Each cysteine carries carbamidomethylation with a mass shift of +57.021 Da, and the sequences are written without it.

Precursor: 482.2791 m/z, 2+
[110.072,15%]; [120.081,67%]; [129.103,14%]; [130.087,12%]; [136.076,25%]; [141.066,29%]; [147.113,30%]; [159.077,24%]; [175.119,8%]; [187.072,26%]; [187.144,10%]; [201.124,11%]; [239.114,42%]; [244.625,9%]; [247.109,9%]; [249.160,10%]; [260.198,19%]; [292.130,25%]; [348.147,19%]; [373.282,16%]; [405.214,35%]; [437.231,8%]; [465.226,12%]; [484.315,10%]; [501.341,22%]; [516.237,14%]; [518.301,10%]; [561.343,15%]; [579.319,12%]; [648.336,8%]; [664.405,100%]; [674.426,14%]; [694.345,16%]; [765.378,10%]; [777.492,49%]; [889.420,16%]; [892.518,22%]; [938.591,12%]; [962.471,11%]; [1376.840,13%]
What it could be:
1) ADIYQLLK, 0.50
2) ADIYQLIK, 0.50
Annotation, taking the likeliest candidate: 129.103 y1-H2O | 130.087 y1-NH3 | 136.076 imm(Y) | 147.113 y1 | 159.077 a2 | 187.072 b2 | 260.198 y2 | 292.130 int(YQ) | 373.282 y3 | 405.214 int(IYQ) | 484.315 y4-NH3 | 501.341 y4 | 518.301 int(IYQL) | 664.405 y5 | 777.492 y6 | 892.518 y7

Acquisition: Organism of origin: Enterobacter cloacae. Experimental condition: strain: ATCC 23355; material: cell lysate; extract: streptavidin enrichment of click-labelled proteins. Cleavage enzyme: trypsin. Which instrument? Q Exactive Plus. Peaks come from MaxQuant's processed lists, in which most multiply charged fragments are given as 1+.